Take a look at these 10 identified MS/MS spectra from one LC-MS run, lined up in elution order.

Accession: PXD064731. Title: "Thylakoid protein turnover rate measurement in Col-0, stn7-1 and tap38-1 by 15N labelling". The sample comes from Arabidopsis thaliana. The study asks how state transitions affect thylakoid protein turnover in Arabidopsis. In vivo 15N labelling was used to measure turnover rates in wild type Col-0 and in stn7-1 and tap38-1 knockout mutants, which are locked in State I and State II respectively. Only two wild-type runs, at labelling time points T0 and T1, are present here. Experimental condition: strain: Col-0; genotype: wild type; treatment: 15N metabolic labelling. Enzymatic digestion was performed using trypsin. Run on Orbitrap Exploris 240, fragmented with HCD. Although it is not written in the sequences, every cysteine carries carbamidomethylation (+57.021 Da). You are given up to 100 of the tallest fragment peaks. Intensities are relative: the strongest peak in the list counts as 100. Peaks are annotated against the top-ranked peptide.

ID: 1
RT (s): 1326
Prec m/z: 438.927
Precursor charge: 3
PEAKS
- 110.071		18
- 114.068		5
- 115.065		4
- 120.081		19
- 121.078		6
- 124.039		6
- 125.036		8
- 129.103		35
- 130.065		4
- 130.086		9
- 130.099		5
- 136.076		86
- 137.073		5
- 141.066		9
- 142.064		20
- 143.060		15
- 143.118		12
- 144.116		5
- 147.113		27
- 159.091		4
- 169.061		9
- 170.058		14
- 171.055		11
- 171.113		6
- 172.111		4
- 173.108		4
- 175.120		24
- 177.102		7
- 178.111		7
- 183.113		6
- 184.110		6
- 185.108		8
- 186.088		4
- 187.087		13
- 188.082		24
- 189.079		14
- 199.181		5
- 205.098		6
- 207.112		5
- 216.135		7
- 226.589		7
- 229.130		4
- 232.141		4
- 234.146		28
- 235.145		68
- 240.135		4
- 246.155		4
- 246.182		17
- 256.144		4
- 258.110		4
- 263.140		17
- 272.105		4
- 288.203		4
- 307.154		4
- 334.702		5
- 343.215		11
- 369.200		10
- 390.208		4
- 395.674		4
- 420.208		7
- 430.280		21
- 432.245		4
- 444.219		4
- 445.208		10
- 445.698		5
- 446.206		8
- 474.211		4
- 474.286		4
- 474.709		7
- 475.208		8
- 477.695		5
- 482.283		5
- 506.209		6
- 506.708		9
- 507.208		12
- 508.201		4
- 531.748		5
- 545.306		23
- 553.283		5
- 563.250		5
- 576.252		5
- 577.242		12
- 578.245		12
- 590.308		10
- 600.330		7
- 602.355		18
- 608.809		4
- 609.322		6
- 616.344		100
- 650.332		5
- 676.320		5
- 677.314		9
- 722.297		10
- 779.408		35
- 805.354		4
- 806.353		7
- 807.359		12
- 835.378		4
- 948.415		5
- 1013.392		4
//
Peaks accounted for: 147.113 (y1) | 246.182 (y2) | 432.245 (y4) | 602.355 (y6) | 129.103 (b2++) | 600.330 (b5) | 130.086 (y1-NH3)
Best hit: KKVDEIGLADVK
Conf.: 0.90
Apparently also in the isolation window: FRECELIHGR [z=3] - 175.120 (y1) | 232.141 (y2) | 369.200 (y3) | 482.283 (y4) | 722.297 (b5) | 835.378 (b6)

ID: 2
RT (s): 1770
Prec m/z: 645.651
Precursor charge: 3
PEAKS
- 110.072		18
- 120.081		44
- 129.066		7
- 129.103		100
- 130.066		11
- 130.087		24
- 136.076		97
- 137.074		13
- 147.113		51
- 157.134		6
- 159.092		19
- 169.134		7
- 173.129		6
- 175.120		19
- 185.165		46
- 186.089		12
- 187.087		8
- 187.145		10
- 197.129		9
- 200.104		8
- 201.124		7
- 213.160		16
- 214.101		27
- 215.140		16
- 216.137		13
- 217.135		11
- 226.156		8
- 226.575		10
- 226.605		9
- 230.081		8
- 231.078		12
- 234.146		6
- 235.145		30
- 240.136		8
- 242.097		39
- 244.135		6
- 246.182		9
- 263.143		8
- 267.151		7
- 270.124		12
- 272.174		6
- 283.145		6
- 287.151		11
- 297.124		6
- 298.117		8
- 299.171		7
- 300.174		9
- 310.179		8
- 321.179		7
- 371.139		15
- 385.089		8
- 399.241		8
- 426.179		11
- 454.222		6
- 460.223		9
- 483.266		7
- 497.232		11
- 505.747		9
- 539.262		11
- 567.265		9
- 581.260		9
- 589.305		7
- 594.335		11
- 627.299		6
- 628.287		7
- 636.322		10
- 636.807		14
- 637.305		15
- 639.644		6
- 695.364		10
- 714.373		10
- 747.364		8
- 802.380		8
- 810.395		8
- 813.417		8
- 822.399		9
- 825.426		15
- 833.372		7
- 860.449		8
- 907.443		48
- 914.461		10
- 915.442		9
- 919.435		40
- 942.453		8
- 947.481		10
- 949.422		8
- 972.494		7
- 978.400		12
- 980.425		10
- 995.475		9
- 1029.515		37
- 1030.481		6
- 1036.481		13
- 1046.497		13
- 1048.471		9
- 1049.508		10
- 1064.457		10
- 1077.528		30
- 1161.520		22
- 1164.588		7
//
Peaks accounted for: 147.113 (y1) | 234.146 (y2) | 321.179 (y3) | 695.364 (y7) | 810.395 (y8) | 907.443 (y9) | 454.222 (y9++) | 1036.481 (y10) | 1164.588 (y11) | 129.103 (y1-H2O) | 130.087 (y1-NH3) | 216.137 (y2-H2O) | 802.380 (y15-NH3++) | 298.117 (b2-NH3) | 426.179 (b3-NH3) | 567.265 (b5-H2O) | 505.747 (b8-H2O++) | 287.151 (a2) | 639.644 (precursor-H2O+++) | 159.092 (imm(W))
Best hit: QWQAAWKEPDSSTVSSK
Conf.: 0.99

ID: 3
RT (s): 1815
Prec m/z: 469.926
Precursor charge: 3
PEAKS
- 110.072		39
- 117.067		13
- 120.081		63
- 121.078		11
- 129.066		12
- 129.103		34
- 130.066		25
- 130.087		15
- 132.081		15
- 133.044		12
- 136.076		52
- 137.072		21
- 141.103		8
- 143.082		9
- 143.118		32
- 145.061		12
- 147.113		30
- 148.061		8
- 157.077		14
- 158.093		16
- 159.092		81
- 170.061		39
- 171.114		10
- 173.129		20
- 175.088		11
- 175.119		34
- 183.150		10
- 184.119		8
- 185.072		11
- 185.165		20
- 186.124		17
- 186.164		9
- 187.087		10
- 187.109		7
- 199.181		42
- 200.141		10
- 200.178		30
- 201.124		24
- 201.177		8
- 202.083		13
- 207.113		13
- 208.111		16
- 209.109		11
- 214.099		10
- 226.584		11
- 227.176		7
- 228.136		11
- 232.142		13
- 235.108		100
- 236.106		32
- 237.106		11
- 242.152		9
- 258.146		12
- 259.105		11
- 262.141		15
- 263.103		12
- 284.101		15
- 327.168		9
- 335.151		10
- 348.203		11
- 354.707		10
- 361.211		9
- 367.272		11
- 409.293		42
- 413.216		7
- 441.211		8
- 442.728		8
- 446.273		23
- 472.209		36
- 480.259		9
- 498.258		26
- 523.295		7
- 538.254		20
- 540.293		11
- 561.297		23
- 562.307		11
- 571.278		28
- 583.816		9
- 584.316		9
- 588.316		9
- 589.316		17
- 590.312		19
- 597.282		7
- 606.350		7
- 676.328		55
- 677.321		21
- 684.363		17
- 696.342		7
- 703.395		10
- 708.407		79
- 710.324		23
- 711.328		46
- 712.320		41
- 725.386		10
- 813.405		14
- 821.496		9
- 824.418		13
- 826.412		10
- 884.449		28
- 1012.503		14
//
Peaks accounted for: 147.113 (y1) | 262.141 (y2) | 361.211 (y3) | 708.407 (y6) | 354.707 (y6++) | 821.496 (y7) | 540.293 (y11++) | 583.816 (y12++) | 129.066 (b2) | 242.152 (b3) | 129.103 (y1-H2O) | 130.087 (y1-NH3) | 480.259 (y4-H2O) | 110.072 (imm(H)) | 584.316 (y12++ iso1)
Best hit: AGISGGGSLPIHVDK
Conf.: 0.90

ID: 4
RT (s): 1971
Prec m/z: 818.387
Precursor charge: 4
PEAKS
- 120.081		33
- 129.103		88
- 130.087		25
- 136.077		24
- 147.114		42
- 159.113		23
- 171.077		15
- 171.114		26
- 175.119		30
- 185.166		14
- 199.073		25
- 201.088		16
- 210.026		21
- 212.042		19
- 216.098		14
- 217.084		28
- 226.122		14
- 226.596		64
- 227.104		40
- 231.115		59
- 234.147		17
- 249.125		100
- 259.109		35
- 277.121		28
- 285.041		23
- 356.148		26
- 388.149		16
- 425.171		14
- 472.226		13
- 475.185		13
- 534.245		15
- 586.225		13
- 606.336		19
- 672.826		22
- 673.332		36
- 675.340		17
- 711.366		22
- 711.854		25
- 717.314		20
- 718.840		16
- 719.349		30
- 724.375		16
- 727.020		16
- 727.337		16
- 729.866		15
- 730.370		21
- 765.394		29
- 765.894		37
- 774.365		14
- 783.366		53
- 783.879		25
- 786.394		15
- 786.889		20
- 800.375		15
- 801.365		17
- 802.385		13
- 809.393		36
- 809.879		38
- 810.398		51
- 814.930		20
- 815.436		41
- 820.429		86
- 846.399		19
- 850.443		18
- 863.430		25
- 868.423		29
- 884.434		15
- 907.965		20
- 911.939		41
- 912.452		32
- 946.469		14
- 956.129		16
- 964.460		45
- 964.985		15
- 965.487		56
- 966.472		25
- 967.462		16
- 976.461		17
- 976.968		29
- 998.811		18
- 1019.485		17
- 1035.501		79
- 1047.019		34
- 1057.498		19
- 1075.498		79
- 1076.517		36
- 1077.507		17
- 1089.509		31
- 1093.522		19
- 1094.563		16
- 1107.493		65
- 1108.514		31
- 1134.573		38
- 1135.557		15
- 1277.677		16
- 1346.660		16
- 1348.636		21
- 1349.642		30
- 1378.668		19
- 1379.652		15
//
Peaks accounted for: 147.114 (y1) | 534.245 (y4) | 1035.501 (y9) | 1134.573 (y10) | 1349.642 (y12) | 675.340 (y12++) | 718.840 (y13++) | 783.366 (y14++) | 868.423 (y16++) | 911.939 (y17++) | 976.461 (y18++) | 1089.509 (y20++) | 998.811 (y27+++) | 277.121 (b2) | 863.430 (b7) | 964.460 (b8) | 1093.522 (b9) | 956.129 (b26+++) | 129.103 (y1-H2O) | 130.087 (y1-NH3) | 774.365 (y14-H2O++) | 809.879 (y15-H2O++) | 967.462 (y18-H2O++) | 259.109 (b2-H2O) | 388.149 (b3-H2O) | 475.185 (b4-H2O) | 717.314 (b6-H2O) | 846.399 (b7-NH3) | 946.469 (b8-H2O) | 1075.498 (b9-H2O) | 249.125 (a2) | 356.148 (int EPE) | 120.081 (imm(F)) | 976.968 (y18++ iso1)
Best hit: EFESELKTEPEESVAESSQVATSNKEEEK
Conf.: 0.99

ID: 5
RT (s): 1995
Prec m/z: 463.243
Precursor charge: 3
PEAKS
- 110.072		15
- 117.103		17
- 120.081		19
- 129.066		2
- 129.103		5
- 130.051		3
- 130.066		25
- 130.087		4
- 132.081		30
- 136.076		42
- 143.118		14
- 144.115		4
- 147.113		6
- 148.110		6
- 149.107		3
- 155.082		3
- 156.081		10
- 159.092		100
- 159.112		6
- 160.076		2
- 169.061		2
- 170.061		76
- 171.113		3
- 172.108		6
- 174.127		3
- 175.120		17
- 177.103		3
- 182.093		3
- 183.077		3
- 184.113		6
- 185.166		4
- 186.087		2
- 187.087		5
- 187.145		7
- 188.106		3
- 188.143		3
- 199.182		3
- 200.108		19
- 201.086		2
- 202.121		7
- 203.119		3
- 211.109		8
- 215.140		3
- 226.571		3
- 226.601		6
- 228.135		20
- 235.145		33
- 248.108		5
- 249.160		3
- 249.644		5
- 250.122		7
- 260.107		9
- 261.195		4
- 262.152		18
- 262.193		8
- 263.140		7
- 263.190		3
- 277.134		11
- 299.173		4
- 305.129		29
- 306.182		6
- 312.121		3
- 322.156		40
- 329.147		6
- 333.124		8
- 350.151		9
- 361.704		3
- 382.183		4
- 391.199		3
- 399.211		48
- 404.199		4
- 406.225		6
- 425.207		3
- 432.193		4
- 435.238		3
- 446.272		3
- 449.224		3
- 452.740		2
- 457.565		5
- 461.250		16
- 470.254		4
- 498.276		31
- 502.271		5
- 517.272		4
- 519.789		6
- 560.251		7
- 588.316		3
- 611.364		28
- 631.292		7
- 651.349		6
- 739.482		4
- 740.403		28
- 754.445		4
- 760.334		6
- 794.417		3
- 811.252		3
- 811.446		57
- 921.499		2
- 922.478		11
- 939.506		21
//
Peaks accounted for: 175.120 (y1) | 262.152 (y2) | 399.211 (y3) | 200.108 (y3++) | 498.276 (y4) | 249.644 (y4++) | 611.364 (y5) | 306.182 (y5++) | 740.403 (y6) | 811.446 (y7) | 406.225 (y7++) | 939.506 (y8) | 470.254 (y8++) | 519.789 (y9++) | 350.151 (b2) | 449.224 (b3) | 382.183 (y3-NH3) | 361.704 (y6-H2O++) | 794.417 (y7-NH3) | 921.499 (y8-H2O) | 922.478 (y8-NH3) | 461.250 (y8-H2O++) | 560.251 (b4-NH3) | 631.292 (b5-NH3) | 760.334 (b6-NH3) | 322.156 (a2) | 457.565 (precursor-NH3+++) | 183.077 (int AE-H2O) | 201.086 (int AE) | 228.135 (int VQ) | 235.145 (int YV-CO) | 263.140 (int YV) | 299.173 (int VQA) | 329.147 (int QAE) | 391.199 (int YVQ) | 110.072 (imm(H)) | 136.076 (imm(Y)) | 159.092 (imm(W))
Best hit: WYVQAELVHSR
Conf.: 0.99

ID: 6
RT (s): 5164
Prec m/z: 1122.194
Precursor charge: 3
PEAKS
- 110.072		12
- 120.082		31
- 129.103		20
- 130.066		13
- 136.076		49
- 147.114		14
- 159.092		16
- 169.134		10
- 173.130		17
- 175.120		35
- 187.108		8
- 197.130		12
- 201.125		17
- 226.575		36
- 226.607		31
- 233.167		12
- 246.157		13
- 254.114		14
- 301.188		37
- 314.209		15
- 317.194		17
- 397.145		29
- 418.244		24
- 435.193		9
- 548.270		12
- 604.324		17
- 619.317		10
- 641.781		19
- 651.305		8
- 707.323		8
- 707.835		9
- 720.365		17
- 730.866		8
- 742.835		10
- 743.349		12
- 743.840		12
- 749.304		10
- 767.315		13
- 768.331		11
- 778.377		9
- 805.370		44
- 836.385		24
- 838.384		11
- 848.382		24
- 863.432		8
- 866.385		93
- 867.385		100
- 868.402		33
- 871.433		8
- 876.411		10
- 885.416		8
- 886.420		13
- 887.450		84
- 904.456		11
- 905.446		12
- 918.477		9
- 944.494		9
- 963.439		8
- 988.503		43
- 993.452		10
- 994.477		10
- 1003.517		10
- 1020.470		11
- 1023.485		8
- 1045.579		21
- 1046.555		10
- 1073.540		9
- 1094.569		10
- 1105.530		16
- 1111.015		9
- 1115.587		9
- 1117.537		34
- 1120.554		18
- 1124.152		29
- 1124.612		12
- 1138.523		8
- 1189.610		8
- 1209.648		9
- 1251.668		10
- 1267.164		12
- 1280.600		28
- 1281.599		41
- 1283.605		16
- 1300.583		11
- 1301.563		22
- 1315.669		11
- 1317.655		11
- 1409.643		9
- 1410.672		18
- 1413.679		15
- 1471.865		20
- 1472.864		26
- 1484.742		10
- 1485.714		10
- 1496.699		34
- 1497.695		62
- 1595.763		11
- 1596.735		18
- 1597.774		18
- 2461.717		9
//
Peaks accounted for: 175.120 (y1) | 246.157 (y2) | 317.194 (y3) | 418.244 (y4) | 604.324 (y5) | 887.450 (y7) | 988.503 (y8) | 1117.537 (y9) | 1280.600 (y10) | 1409.643 (y11) | 1496.699 (y12) | 1595.763 (y13) | 1596.735 (y28++) | 397.145 (b4) | 767.315 (b7) | 866.385 (b8) | 963.439 (b9) | 1300.583 (b12) | 707.323 (b13++) | 742.835 (b14++) | 778.377 (b15++) | 885.416 (b17++) | 1105.530 (y19-H2O++) | 749.304 (b7-H2O) | 848.382 (b8-H2O) | 641.781 (b12-H2O++) | 876.411 (b17-H2O++) | 838.384 (a8) | 435.193 (int PSSY) | 548.270 (int PSSYI) | 110.072 (imm(H)) | 136.076 (imm(Y)) | 159.092 (imm(W)) | 867.385 (b8 iso1) | 1281.599 (y10 iso1)
Best hit: DGHSPSWVPSSYIAADVVSEYETPWWTAAR
Conf.: 0.99

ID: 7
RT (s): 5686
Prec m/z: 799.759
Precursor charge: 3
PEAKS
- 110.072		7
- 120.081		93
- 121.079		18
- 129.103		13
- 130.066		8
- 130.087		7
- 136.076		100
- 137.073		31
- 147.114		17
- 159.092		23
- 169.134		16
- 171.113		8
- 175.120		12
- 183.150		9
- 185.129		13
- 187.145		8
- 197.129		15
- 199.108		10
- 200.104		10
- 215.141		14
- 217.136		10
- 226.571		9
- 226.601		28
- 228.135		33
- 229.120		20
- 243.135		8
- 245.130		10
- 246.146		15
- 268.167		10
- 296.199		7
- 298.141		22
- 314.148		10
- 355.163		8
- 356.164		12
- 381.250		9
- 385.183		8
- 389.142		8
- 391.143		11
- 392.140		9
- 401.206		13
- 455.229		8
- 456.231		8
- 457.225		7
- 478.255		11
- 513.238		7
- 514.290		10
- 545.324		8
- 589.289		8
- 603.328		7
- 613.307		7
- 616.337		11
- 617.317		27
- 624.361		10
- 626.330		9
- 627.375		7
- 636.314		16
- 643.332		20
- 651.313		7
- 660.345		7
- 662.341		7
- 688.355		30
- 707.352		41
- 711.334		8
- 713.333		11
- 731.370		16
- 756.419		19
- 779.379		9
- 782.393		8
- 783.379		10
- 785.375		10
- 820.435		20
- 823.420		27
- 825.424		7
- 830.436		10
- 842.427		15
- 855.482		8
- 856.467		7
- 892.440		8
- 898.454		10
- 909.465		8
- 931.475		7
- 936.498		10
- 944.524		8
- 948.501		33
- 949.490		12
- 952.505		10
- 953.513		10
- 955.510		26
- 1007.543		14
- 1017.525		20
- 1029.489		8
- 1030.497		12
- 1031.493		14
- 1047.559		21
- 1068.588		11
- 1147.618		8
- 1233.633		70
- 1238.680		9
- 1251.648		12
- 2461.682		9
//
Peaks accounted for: 175.120 (y1) | 636.314 (y5) | 707.352 (y6) | 820.435 (y7) | 948.501 (y8) | 1047.559 (y9) | 953.513 (y17++) | 185.129 (b2) | 1017.525 (b10) | 1251.648 (b12) | 931.475 (y8-NH3) | 1233.633 (b12-H2O) | 136.076 (imm(Y))
Best hit: LASYGVESPIYAVVQLAQTTMR
Conf.: 0.90

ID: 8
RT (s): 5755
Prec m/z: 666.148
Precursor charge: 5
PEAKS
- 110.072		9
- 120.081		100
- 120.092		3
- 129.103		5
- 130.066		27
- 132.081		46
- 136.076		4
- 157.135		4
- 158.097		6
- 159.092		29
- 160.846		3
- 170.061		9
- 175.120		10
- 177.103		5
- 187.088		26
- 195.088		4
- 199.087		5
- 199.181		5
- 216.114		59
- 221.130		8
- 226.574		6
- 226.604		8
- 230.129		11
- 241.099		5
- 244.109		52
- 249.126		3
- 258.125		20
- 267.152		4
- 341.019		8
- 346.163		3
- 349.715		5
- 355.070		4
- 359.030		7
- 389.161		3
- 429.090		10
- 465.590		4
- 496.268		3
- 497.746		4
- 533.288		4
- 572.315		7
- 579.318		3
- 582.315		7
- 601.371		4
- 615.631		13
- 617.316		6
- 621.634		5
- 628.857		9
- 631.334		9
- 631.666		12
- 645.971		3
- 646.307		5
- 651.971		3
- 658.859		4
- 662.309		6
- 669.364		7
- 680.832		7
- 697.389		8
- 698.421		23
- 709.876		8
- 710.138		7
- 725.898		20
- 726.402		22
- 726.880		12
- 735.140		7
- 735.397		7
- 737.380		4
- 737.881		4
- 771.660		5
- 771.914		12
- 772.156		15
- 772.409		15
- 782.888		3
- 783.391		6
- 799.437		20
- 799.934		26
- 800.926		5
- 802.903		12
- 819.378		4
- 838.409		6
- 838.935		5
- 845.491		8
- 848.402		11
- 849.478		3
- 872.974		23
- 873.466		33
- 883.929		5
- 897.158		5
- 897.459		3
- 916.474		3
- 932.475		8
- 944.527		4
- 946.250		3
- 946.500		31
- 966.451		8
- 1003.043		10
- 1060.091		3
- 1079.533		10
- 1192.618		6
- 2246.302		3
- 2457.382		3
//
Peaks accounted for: 175.120 (y1) | 572.315 (y9++) | 628.857 (y10++) | 697.389 (y11++) | 725.898 (y12++) | 799.437 (y13++) | 533.288 (y13+++) | 872.974 (y14++) | 582.315 (y14+++) | 946.500 (y15++) | 631.334 (y15+++) | 1003.043 (y16++) | 244.109 (b2) | 782.888 (b14-H2O++) | 216.114 (a2) | 110.072 (imm(H)) | 120.081 (imm(F)) | 159.092 (imm(W)) | 631.666 (y15+++ iso1) | 726.402 (y12++ iso1) | 783.391 (b14-H2O++ iso1) | 799.934 (y13++ iso1)
Best hit: GWFTFGHASFALLFFFGHIWHGARTLFR
Conf.: 0.90

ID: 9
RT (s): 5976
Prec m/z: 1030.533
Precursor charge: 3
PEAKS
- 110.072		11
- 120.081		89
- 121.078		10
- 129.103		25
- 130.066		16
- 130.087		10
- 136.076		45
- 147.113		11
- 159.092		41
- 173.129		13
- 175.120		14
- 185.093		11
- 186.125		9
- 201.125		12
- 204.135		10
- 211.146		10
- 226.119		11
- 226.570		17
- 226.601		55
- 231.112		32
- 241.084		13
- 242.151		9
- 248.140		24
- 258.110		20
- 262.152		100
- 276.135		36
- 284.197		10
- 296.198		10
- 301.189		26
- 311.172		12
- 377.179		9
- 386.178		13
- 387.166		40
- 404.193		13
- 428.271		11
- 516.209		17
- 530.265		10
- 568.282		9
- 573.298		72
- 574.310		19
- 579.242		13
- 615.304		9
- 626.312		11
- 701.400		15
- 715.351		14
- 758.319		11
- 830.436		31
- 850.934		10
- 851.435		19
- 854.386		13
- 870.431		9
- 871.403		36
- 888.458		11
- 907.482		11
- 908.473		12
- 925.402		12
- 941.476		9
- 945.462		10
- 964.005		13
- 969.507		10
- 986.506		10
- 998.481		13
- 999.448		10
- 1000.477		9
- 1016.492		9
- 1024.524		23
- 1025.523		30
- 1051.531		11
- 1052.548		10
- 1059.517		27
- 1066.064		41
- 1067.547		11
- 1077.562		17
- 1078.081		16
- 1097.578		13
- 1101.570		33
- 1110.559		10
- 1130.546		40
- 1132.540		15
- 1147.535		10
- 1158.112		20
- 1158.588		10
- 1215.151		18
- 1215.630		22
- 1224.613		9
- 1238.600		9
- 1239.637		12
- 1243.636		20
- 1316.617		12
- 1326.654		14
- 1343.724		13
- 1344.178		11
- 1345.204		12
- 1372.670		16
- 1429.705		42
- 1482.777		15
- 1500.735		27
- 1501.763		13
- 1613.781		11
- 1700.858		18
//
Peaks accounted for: 175.120 (y1) | 262.152 (y2) | 377.179 (y3) | 573.298 (y5) | 701.400 (y6) | 830.436 (y7) | 945.462 (y8) | 1059.517 (y9) | 530.265 (y9++) | 1130.546 (y10) | 1243.636 (y11) | 1372.670 (y12) | 1429.705 (y13) | 715.351 (y13++) | 1500.735 (y14) | 1613.781 (y15) | 1700.858 (y16) | 850.934 (y16++) | 907.482 (y17++) | 964.005 (y18++) | 1066.064 (y20++) | 1101.570 (y21++) | 1158.112 (y22++) | 1215.151 (y23++) | 276.135 (b2) | 404.193 (b3) | 1016.492 (b9) | 386.178 (b3-H2O) | 387.166 (b3-NH3) | 516.209 (b4-NH3) | 758.319 (b6-NH3) | 871.403 (b7-NH3) | 998.481 (b9-H2O) | 999.448 (b9-NH3) | 248.140 (a2) | 1024.524 (precursor-H2O+++) | 173.129 (int LS-CO) | 201.125 (int LS) | 242.151 (int LAG) | 258.110 (int QE) | 120.081 (imm(F)) | 851.435 (y16++ iso1)
Best hit: QFQEQNLAGFLLSLAGELANDEKPVDSR
Conf.: 0.99

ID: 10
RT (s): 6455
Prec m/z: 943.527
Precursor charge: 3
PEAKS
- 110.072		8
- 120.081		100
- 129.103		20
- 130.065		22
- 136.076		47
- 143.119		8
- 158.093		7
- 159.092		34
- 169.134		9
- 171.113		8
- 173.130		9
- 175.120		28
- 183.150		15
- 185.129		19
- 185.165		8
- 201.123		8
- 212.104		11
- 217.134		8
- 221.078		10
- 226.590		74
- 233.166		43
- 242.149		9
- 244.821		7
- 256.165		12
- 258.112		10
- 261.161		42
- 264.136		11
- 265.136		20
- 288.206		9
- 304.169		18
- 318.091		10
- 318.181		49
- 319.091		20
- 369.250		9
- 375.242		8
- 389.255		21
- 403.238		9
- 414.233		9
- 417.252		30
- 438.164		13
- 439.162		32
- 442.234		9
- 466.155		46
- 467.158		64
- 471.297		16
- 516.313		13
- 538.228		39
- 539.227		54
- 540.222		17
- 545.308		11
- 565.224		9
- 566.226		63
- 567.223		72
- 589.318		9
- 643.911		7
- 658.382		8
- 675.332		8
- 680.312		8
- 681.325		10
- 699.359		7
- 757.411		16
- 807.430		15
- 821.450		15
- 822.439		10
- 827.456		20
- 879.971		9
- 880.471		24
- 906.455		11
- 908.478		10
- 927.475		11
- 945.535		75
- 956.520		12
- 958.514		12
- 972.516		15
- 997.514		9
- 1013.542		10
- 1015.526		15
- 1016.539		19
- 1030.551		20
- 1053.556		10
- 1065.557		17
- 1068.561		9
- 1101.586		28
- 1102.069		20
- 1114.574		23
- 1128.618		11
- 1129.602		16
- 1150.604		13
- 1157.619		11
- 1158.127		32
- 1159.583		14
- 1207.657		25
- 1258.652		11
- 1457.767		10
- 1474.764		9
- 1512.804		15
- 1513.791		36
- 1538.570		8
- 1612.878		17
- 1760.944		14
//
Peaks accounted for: 175.120 (y1) | 288.206 (y2) | 545.308 (y4) | 658.382 (y5) | 821.450 (y6) | 958.514 (y7) | 1015.526 (y8) | 1128.618 (y9) | 1512.804 (y13) | 879.971 (y15++) | 261.161 (b2) | 318.181 (b3) | 417.252 (b4) | 516.313 (b5) | 158.093 (y1-NH3) | 997.514 (y8-H2O) | 233.166 (a2) | 389.255 (a4) | 256.165 (int GVV) | 304.169 (int FGV) | 369.250 (int GVVL) | 403.238 (int FGVV) | 110.072 (imm(H)) | 120.081 (imm(F)) | 136.076 (imm(Y)) | 1016.539 (y8 iso1)
Best hit: LFGVVLAADALFVGAQQLGHYIQELR
Conf.: 0.99